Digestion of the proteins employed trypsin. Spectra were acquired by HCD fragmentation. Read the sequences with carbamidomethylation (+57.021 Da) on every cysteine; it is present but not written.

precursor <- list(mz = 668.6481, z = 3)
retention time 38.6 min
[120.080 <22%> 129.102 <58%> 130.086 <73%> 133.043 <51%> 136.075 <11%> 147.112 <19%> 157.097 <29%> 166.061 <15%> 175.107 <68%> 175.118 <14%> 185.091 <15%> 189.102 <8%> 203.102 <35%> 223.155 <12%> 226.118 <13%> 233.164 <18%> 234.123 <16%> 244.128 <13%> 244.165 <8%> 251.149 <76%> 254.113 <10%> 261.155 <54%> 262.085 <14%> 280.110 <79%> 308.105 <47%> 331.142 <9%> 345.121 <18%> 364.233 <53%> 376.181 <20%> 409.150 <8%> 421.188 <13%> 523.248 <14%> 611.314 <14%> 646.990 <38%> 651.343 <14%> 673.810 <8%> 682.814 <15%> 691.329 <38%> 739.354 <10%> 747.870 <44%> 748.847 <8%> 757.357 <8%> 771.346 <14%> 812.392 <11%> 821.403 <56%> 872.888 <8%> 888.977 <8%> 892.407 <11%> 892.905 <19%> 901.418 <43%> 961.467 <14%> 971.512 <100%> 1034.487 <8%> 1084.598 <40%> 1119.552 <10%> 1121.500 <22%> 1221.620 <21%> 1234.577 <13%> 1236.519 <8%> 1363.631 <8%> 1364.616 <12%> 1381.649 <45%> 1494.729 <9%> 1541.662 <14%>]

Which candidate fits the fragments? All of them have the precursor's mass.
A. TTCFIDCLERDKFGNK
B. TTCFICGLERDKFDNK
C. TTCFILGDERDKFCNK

Pick B, TTCFICGLERDKFDNK. Per candidate, the matched b and y ions number 9 for A, 14 for B and 10 for C.

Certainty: confident
Assignments: immonium F 120.080, y1-H2O 129.102, y1-NH3 130.086, immonium C(cam) 133.043, y1 147.112, a2 175.107, b2-H2O 185.091, b2 203.102, y2-NH3 244.128, y2 261.155, int(TC) 262.085, int(CF-CO) 280.110, int(CF) 308.105, int(ICG) 331.142, b3-H2O 345.121, y3 376.181, int(TCF) 409.150, int(CFI) 421.188, y4 523.248, y10 2+ 611.314, y5 651.343, y11-NH3 2+ 682.814, y11 2+ 691.329, y12-NH3 2+ 739.354, y12 2+ 747.870, y13-H2O 2+ 812.392, y13 2+ 821.403, y14-H2O 2+ 892.407, y14-NH3 2+ 892.905, y14 2+ 901.418, y8-NH3 1034.487, y10 1221.620, y11-H2O 1363.631, y11-NH3 1364.616, y11 1381.649, y12 1494.729